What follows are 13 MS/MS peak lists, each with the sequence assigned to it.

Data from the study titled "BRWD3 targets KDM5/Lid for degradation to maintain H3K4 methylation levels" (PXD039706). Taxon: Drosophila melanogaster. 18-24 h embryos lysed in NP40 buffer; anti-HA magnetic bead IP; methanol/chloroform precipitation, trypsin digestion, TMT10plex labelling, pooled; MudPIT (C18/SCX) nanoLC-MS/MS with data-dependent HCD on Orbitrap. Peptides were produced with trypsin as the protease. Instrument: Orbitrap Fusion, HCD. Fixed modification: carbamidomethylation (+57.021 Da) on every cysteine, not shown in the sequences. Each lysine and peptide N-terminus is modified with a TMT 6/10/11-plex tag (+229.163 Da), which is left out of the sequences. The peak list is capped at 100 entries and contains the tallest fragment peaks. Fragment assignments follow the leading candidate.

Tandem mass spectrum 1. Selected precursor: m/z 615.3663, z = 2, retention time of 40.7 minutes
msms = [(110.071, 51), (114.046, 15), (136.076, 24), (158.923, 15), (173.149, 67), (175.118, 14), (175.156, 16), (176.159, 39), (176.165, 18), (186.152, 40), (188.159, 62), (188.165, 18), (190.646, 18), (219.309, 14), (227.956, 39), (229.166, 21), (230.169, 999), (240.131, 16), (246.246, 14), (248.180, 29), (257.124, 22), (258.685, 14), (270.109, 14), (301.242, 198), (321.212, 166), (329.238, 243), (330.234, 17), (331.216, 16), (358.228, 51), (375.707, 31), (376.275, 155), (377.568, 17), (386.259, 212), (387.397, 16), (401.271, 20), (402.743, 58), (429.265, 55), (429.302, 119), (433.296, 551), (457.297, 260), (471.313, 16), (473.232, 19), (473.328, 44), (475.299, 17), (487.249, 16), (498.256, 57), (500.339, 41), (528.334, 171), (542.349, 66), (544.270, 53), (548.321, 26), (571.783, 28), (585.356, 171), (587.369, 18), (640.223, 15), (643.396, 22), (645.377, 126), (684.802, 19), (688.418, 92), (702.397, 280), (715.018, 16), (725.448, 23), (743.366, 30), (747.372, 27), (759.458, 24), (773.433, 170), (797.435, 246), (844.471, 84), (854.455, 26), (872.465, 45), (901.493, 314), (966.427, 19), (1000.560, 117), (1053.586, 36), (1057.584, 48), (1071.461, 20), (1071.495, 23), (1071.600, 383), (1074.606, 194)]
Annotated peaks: 376.275 y1 +K; 433.296 y2 +G; 548.321 y3 +D; 645.377 y4 +P; 702.397 y5 +G; 773.433 y6 +A; 844.471 y7 +A; 901.493 y8 +G; 329.238 b1 +V; 386.259 b2 +G; 457.297 b3 +A; 528.334 b4 +A; 585.356 b5 +G; 797.435 b7 +PD; 854.455 b8 +G; 301.242 a1; 429.302 a3; 500.339 a4; 257.124 int. GAAG; 270.109 int. GPD; 230.169 cleaved tag
Proposed peptide: VGAAGPDGK
Estimated confidence: 99%
Calculated monoisotopic mass: 1228.7181 Da
Mass error: -0.1 ppm
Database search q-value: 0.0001
Neutral mass: 1228.718 Da
Residues the ladder does not order: none

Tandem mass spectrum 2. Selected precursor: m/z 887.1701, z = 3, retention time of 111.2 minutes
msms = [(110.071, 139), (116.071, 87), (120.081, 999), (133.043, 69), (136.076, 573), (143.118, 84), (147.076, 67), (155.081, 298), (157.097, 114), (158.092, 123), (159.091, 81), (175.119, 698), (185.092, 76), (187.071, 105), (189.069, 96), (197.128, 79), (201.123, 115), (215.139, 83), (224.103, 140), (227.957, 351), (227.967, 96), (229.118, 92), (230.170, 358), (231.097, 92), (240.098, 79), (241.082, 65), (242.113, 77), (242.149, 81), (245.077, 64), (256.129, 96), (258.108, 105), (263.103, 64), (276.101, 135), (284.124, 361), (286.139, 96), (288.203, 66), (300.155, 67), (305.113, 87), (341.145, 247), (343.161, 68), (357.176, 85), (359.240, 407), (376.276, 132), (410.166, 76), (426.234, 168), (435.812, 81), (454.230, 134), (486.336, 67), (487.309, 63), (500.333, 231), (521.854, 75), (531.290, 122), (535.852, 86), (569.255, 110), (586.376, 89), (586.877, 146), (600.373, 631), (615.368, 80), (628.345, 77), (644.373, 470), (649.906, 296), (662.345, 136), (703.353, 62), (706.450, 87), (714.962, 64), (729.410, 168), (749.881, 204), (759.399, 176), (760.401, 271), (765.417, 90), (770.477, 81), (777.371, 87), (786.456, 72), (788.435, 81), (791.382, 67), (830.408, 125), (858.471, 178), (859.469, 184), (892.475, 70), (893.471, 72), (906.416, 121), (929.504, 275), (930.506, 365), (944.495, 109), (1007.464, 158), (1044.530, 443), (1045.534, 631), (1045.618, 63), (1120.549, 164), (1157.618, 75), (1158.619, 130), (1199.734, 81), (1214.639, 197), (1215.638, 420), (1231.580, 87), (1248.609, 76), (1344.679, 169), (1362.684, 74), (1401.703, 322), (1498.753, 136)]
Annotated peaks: 175.119 y1 +R; 662.345 y6; 777.371 y7 +D; 906.416 y8 +E; 1007.464 y9 +T; 1120.549 y10 +L; 1248.609 y11 +Q; 435.812 b4++; 500.333 b5++ +E; 535.852 b6++ +A; 1199.734 b7 +E; 600.373 b7++; 649.906 b8++ +V; 706.450 b9++ +L; 770.477 b10++ +Q; 158.092 y1-NH3; 1231.580 y11-NH3; 1157.618 y19-NH3++; 300.155 int. AEV; 230.170 cleaved tag
Proposed peptide: VKALEAEVLQLTEDLASSER
Estimated confidence: 99%
Calculated monoisotopic mass: 2658.4846 Da
Mass error: +1.5 ppm
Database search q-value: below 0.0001
Neutral mass: 2658.488 Da
Residues the ladder does not order: V1-L4, L15-E19

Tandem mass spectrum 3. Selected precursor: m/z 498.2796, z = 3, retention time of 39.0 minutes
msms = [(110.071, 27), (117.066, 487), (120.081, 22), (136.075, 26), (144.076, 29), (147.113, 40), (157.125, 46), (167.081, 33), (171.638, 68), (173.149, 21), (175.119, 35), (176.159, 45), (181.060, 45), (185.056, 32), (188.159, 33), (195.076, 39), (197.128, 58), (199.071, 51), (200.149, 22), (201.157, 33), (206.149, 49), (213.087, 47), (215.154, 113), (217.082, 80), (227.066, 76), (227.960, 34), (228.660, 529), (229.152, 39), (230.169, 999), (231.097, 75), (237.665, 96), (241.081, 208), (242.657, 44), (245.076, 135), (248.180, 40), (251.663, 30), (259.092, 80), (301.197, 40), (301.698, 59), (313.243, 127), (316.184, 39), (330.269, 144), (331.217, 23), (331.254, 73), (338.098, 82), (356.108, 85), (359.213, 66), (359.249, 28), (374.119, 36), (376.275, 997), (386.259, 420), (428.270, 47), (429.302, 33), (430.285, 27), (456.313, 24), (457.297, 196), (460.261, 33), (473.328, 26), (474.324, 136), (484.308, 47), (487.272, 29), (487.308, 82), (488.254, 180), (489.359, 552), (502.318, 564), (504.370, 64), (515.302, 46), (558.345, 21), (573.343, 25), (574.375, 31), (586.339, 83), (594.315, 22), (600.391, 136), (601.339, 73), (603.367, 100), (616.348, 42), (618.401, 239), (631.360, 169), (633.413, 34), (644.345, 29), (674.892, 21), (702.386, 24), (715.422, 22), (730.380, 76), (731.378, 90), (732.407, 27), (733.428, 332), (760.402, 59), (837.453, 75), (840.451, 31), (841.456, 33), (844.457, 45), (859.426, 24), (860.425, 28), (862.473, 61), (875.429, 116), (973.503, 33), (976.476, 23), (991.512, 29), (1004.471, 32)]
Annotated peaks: 376.275 y1 +K; 489.359 y2 +I; 618.401 y3 +E; 733.428 y4 +D; 616.348 b4; 760.402 b6 +GS; 875.429 b7 +D; 1004.471 b8 +E; 359.249 y1-NH3; 600.391 y3-H2O; 715.422 y4-H2O; 732.407 a6; 976.476 a8; 230.169 cleaved tag
Proposed peptide: SEAVGSDEIK
Estimated confidence: 98%
Calculated monoisotopic mass: 1491.8186 Da
Mass error: -1.1 ppm
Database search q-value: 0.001
Neutral mass: 1491.817 Da
Residues the ladder does not order: S1-V4, G5-S6

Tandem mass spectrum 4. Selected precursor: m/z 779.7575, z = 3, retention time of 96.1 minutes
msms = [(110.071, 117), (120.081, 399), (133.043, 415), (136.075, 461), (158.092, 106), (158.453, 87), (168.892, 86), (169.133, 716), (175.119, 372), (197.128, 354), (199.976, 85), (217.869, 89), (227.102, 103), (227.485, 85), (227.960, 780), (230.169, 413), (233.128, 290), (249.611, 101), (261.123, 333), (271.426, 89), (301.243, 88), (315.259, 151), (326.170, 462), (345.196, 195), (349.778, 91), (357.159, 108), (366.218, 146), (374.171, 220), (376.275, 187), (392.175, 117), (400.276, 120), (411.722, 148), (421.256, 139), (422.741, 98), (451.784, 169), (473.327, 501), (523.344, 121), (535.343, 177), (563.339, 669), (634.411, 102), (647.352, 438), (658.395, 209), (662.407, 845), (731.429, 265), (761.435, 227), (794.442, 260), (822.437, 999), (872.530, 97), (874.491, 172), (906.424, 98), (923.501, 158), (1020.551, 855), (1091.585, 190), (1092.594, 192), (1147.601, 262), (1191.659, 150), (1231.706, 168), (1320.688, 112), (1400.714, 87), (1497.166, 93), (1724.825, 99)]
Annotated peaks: 175.119 y1 +R; 421.256 y3 +FV; 647.352 y5 +PE; 923.501 y7 +YL; 1020.551 y8 +P; 1091.585 y9 +A; 400.276 b2 +LG; 563.339 b3 +Y; 662.407 b4 +V; 822.437 b5 +C; 1147.601 b8 +PVE; 158.092 y1-NH3; 315.259 a1; 535.343 a3; 634.411 a4; 794.442 a5; 169.133 int. PV-CO; 197.128 int. PV; 227.102 int. PE; 233.128 int. PY-CO; 261.123 int. PY; 326.170 int. PVE; 357.159 int. VCP; 374.171 int. PEF; 120.081 immonium F; 133.043 immonium C(cam); 136.075 immonium Y; 230.169 cleaved tag; 1092.594 y9 isotope
Proposed peptide: LGYVCPVEVAPYLPEFVR
Estimated confidence: 99%
Calculated monoisotopic mass: 2336.2442 Da
Mass error: +2.8 ppm
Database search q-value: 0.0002
Neutral mass: 2336.251 Da
Residues the ladder does not order: L1-G2, P6-E8, Y12-L13, P14-E15, F16-V17

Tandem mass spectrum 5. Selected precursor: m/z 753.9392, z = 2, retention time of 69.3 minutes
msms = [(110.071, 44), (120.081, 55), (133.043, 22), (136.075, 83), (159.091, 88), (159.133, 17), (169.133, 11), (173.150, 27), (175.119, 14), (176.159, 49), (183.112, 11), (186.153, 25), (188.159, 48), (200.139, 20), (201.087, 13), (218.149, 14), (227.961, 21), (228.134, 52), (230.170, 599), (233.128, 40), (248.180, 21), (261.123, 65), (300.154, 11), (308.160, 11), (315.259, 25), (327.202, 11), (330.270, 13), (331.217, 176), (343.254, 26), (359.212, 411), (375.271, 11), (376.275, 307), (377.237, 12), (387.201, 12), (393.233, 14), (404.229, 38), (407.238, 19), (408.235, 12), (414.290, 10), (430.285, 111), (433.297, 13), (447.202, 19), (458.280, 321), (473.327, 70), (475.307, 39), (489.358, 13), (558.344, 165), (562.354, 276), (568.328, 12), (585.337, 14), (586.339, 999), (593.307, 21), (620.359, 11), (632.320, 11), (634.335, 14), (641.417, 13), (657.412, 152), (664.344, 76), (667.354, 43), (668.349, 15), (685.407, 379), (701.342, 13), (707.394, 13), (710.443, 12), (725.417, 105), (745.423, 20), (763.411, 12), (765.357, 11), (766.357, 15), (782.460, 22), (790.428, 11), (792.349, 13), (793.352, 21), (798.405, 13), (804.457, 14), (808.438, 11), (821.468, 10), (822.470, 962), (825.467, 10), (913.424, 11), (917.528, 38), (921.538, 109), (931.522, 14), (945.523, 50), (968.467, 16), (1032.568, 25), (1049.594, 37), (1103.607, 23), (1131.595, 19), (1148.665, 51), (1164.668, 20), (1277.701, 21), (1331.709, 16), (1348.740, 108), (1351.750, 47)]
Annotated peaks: 376.275 y1 +K; 562.354 y2 +W; 725.417 y3 +Y; 822.470 y4 +P; 921.538 y5 +V; 1049.594 y6 +Q; 1148.665 y7 +V; 359.212 b1 +E; 458.280 b2 +V; 586.339 b3 +Q; 685.407 b4 +V; 782.460 b5 +P; 945.523 b6 +Y; 1131.595 b7 +W; 804.457 y4-H2O; 1032.568 y6-NH3; 568.328 b3-H2O; 331.217 a1; 430.285 a2; 558.344 a3; 657.412 a4; 917.528 a6; 1103.607 a7; 745.423 parent-NH3++; 200.139 int. VQ-CO; 228.134 int. VQ; 233.128 int. PY-CO; 261.123 int. PY; 327.202 int. VQV; 447.202 int. PYW; 136.075 immonium Y; 159.091 immonium W; 230.170 cleaved tag
Proposed peptide: EVQVPYWK
Estimated confidence: 99%
Calculated monoisotopic mass: 1505.8648 Da
Mass error: -0.6 ppm
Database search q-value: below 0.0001
Neutral mass: 1505.864 Da
Residues the ladder does not order: none

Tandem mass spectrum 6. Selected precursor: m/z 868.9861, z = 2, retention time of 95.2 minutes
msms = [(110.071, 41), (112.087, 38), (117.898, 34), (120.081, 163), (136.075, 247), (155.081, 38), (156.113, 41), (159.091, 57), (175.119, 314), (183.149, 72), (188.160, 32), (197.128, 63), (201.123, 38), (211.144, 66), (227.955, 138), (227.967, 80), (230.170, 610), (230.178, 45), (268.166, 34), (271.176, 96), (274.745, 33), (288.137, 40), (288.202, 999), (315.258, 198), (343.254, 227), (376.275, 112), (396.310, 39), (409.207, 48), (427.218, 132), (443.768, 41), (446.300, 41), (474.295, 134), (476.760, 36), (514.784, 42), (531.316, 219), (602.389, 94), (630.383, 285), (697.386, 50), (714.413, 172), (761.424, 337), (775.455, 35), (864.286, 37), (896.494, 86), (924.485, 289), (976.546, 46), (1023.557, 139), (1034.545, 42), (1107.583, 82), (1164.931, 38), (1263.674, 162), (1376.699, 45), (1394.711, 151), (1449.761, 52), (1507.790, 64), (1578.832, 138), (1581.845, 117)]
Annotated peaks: 175.119 y1 +R; 288.202 y2 +L; 714.413 y6; 976.546 y8 +YV; 1107.583 y9 +M; 1263.674 y11 +GV; 1394.711 y12 +M; 343.254 b1 +L; 474.295 b2 +M; 531.316 b3 +G; 630.383 b4 +V; 761.424 b5 +M; 924.485 b6 +Y; 1023.557 b7 +V; 1449.761 b11; 271.176 y2-NH3; 697.386 y6-NH3; 1376.699 y12-H2O; 315.258 a1; 446.300 a2; 602.389 a4; 896.494 a6; 183.149 int. PL-CO; 197.128 int. VP; 211.144 int. PL; 288.137 int. MGV; 427.218 int. PLTD; 112.087 immonium R-NH3; 136.075 immonium Y; 230.170 cleaved tag
Proposed peptide: LMGVMYVPLTDLR
Estimated confidence: 99%
Calculated monoisotopic mass: 1735.9568 Da
Mass error: +0.5 ppm
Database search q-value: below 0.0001
Neutral mass: 1735.958 Da
Residues the ladder does not order: P8-D11

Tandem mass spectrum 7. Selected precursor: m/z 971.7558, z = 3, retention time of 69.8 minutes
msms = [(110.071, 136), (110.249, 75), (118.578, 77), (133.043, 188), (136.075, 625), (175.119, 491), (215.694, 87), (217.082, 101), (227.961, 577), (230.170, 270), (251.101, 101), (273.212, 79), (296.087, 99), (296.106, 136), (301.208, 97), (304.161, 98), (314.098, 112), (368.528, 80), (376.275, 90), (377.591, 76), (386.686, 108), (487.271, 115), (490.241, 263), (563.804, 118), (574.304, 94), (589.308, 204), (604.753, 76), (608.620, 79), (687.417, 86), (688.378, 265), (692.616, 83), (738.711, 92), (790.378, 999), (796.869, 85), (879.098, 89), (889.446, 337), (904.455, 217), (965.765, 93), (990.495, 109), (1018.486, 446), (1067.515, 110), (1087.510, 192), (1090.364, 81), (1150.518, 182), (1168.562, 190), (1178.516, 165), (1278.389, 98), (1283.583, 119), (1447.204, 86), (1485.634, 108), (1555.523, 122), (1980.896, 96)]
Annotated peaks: 175.119 y1 +R; 304.161 y2 +E; 490.241 y3 +W; 589.308 y4 +V; 688.378 y5 +V; 904.455 y7 +TD; 1067.515 y8 +Y; 1168.562 y9 +T; 1283.583 y10 +D; 301.208 b1 +A; 487.271 b3 +GE; 574.304 b4 +S; 790.378 b6 +TD; 889.446 b7 +V; 1018.486 b8 +E; 1178.516 b9 +C; 273.212 a1; 990.495 a8; 1150.518 a9; 217.082 int. ES; 251.101 int. YS; 133.043 immonium C(cam); 136.075 immonium Y; 230.170 cleaved tag
Proposed peptide: AGESTDVECYSSDDTYTDVVWER
Estimated confidence: 99%
Calculated monoisotopic mass: 2912.2497 Da
Mass error: -1.4 ppm
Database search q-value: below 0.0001
Neutral mass: 2912.246 Da
Residues the ladder does not order: G2-E3, T5-D6, Y10-D13, T17-D18

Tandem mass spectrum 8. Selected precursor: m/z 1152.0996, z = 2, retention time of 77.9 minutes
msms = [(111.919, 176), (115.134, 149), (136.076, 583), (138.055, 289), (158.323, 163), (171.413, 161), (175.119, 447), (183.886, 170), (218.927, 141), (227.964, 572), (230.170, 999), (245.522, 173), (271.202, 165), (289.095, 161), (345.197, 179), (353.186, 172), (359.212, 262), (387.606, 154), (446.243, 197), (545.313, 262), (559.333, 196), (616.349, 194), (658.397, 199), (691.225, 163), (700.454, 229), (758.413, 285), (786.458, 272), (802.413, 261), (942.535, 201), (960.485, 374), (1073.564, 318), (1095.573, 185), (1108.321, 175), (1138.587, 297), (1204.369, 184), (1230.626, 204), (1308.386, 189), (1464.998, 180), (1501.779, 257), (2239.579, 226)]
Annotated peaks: 175.119 y1 +R; 758.413 y8; 942.535 y10 +LA; 1230.626 y12 +CQ; 1501.779 y15 +SAI; 359.212 b1 +E; 446.243 b2 +S; 802.413 b5 +NLE; 960.485 b7 +SA; 1073.564 b8 +I; 230.170 cleaved tag
Proposed peptide: ESNLESAICQLAPSAAVASR
Estimated confidence: 90%
Calculated monoisotopic mass: 2302.1790 Da
Mass error: +2.5 ppm
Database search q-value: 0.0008
Neutral mass: 2302.185 Da
Residues the ladder does not order: N3-E5, S6-A7, C9-Q10, L11-A12, P13-S19

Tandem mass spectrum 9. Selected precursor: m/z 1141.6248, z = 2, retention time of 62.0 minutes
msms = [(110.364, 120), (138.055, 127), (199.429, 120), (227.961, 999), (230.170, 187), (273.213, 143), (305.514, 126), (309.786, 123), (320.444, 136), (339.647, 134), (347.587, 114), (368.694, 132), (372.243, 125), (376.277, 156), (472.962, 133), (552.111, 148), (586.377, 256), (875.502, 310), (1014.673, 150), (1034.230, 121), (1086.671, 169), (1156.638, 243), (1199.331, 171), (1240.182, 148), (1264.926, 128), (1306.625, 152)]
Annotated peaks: 376.277 y1 +K; 875.502 y6; 372.243 b2 +AA; 586.377 b4 +TL; 1156.638 b9; 273.213 a1; 230.170 cleaved tag
Proposed peptide: AATLLLDNDHNPDVTSK
Estimated confidence: 90%
Calculated monoisotopic mass: 2281.2320 Da
Mass error: +1.3 ppm
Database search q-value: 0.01
Neutral mass: 2281.235 Da
Residues the ladder does not order: A1-A2, T3-L4, L5-D9, H10-N11, P12-S16

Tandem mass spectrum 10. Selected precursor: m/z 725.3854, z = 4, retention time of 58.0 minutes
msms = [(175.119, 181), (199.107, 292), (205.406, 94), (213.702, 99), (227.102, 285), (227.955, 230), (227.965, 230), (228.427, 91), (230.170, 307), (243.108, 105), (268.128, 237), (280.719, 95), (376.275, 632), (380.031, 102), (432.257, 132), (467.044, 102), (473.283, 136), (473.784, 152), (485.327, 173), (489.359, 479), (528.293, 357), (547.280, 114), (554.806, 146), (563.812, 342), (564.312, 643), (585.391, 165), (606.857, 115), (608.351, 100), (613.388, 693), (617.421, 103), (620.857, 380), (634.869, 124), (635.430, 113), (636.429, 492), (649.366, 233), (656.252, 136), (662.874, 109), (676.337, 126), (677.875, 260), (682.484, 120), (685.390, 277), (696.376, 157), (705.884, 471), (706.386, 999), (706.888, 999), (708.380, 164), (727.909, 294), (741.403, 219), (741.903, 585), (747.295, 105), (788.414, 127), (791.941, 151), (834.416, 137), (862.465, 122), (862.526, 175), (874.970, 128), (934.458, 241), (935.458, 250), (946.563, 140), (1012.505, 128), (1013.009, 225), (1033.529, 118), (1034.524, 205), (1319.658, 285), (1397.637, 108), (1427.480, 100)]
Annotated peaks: 175.119 y1 +R; 432.257 y4 +VAS; 547.280 y5 +D; 934.458 y9; 1033.529 y10 +V; 528.293 b8++; 563.812 b9++ +A; 705.884 b13++; 741.403 b14++ +A; 554.806 b9-H2O++; 230.170 cleaved tag; 935.458 y9 isotope
Proposed peptide: RPSNGNISALGGGAVPSTVTSAQDVASR
Estimated confidence: 90%
Calculated monoisotopic mass: 2897.5158 Da
Mass error: -1.1 ppm
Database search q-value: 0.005
Neutral mass: 2897.512 Da
Residues the ladder does not order: R1-S8, L10-G13, V15-T18, T20-Q23, V25-S27

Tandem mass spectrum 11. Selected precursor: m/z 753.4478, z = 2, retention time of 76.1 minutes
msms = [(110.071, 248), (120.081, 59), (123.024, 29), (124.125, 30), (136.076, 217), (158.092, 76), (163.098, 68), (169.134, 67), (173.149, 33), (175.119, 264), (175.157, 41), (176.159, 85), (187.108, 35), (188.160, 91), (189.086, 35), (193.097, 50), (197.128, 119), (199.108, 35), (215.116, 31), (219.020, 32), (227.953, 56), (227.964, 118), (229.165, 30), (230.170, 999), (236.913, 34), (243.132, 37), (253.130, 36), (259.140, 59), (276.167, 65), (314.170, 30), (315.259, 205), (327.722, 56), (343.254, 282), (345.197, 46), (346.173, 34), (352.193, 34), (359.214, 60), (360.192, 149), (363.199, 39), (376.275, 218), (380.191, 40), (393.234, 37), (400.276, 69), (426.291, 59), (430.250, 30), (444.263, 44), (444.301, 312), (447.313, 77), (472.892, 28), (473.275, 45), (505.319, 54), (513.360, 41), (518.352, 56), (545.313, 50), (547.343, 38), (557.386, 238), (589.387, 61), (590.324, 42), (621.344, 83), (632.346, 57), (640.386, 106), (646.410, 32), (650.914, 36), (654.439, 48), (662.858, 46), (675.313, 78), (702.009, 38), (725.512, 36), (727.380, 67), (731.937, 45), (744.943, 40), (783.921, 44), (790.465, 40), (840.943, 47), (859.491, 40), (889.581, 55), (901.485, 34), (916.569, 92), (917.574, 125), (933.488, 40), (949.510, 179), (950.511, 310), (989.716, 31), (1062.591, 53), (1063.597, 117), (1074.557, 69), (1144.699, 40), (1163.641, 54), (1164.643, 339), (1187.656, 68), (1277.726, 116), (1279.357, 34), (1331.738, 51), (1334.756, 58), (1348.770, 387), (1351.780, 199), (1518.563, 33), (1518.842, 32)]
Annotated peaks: 175.119 y1 +R; 276.167 y2 +T; 363.199 y3 +S; 590.324 y5 +LN; 949.510 y8 +PVY; 1062.591 y9 +L; 1163.641 y10 +T; 343.254 b1 +L; 444.301 b2 +T; 557.386 b3 +L; 654.439 b4 +P; 916.569 b6 +VY; 158.092 y1-NH3; 259.140 y2-NH3; 346.173 y3-NH3; 426.291 b2-H2O; 315.259 a1; 360.192 int. PVY; 473.275 int. LPVY; 136.076 immonium Y; 230.170 cleaved tag
Proposed peptide: LTLPVYLNSTR
Estimated confidence: 99%
Calculated monoisotopic mass: 1504.8816 Da
Mass error: -0.4 ppm
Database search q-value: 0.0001
Neutral mass: 1504.881 Da
Residues the ladder does not order: V5-Y6, L7-N8

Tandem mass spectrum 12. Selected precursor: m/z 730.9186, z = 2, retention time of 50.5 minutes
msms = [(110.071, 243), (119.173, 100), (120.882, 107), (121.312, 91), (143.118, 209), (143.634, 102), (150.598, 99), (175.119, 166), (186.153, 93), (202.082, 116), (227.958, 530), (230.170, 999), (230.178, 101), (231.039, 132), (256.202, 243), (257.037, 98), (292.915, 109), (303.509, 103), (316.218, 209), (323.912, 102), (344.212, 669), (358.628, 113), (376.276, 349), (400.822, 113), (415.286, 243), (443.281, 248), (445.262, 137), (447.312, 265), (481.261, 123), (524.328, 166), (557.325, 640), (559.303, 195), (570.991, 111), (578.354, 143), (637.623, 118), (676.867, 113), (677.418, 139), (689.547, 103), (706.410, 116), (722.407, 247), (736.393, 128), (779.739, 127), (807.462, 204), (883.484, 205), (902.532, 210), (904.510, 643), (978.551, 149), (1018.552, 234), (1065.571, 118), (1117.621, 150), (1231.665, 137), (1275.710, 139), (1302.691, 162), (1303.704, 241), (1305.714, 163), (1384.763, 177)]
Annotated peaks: 376.276 y1 +K; 447.312 y2 +A; 578.354 y3 +M; 706.410 y4 +Q; 807.462 y5 +T; 904.510 y6 +P; 1018.552 y7 +N; 1117.621 y8 +V; 344.212 b1 +N; 443.281 b2 +V; 557.325 b3 +N; 883.484 b6 +PTQ; 316.218 a1; 415.286 a2; 722.407 parent-NH3++; 230.170 cleaved tag
Proposed peptide: NVNPTQMAK
Estimated confidence: 99%
Calculated monoisotopic mass: 1459.8223 Da
Mass error: +0.3 ppm
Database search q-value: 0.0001
Neutral mass: 1459.823 Da
Residues the ladder does not order: none

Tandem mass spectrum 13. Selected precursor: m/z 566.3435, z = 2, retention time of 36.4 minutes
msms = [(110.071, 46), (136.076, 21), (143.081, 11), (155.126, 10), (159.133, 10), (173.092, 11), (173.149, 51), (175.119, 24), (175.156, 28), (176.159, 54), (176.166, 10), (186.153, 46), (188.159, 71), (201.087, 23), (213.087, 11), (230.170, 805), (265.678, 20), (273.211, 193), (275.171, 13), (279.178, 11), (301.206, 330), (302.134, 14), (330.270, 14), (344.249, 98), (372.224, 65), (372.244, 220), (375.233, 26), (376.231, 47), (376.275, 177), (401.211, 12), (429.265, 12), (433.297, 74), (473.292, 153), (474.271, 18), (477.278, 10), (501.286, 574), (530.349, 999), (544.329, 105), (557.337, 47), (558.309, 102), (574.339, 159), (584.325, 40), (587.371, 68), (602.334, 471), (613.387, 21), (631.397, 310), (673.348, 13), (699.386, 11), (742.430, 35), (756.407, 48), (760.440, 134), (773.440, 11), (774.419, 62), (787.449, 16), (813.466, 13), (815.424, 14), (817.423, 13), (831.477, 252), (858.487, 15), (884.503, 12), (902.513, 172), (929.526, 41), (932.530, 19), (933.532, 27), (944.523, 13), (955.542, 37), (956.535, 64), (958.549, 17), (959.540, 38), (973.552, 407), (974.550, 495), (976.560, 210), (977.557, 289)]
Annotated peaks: 376.275 y1 +K; 433.297 y2 +G; 530.349 y3 +P; 631.397 y4 +T; 760.440 y5 +E; 831.477 y6 +A; 301.206 b1 +A; 372.244 b2 +A; 501.286 b3 +E; 602.334 b4 +T; 699.386 b5 +P; 756.407 b6 +G; 613.387 y4-H2O; 742.430 y5-H2O; 813.466 y6-H2O; 584.325 b4-H2O; 273.211 a1; 344.249 a2; 473.292 a3; 574.339 a4; 557.337 parent-H2O++; 173.092 int. AE-CO; 201.087 int. AE; 302.134 int. AET; 230.170 cleaved tag
Proposed peptide: AAETPGK
Estimated confidence: 99%
Calculated monoisotopic mass: 1130.6701 Da
Mass error: +2.1 ppm
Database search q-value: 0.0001
Neutral mass: 1130.672 Da
Residues the ladder does not order: none